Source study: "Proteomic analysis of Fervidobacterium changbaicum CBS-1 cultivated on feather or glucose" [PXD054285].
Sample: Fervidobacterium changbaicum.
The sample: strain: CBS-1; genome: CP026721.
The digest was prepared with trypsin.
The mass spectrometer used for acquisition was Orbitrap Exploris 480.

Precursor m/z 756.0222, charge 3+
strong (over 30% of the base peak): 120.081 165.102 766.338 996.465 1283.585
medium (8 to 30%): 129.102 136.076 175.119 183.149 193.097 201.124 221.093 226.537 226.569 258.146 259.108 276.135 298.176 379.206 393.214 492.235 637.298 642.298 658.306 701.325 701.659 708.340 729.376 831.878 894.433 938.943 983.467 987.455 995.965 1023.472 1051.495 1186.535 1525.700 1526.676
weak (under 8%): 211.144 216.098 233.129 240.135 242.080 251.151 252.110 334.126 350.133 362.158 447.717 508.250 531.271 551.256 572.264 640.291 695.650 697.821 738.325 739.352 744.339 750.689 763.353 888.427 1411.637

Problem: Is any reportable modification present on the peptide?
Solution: No modification to report.

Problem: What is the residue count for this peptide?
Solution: 18 residues in total.

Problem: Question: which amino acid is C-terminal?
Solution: Residue: arginine (R).

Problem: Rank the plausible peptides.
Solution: FQNTLHNQPYEKEEEGFR - firm

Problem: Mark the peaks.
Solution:
- 120.08: imm. F
- 1283.59: y10
- 996.47: y16(2+)+i
- 766.34: y6
- 276.14: b2
- 831.88: y13(2+)
- 894.43: y7
- 995.97: y16(2+)
- 642.30: y10(2+)
- 637.30: y5
- 1023.47: y8
- 987.46: y16-NH3(2+)
- 379.21: y3
- 258.15: internal-EK
- 136.08: imm. Y
- 259.11: b2-NH3
- 175.12: y1
- 1525.70: y12
- 938.94: y15(2+)
- 983.47: b8
- 492.24: b8(2+)
- 1051.50: y17-NH3(2+)
- 1186.54: y9
- 252.11: internal-HN
- 1411.64: y11
- 508.25: y4
- 447.72: y7(2+)
- 763.35: y12(2+)
- 888.43: y14(2+)
- 251.15: internal-LH
- 697.82: y11-NH3(2+)
- 240.14: internal-EK-H2O
- 216.10: internal-NT

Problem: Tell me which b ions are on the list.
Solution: b2 and b8.

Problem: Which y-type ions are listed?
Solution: y1, y3, y4, y5, y6, y7, y8, y9, y10, y11, y12, y13, y14, y15 and y16.

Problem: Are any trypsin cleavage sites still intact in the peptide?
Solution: No cut occurred after K12, so the count is 1.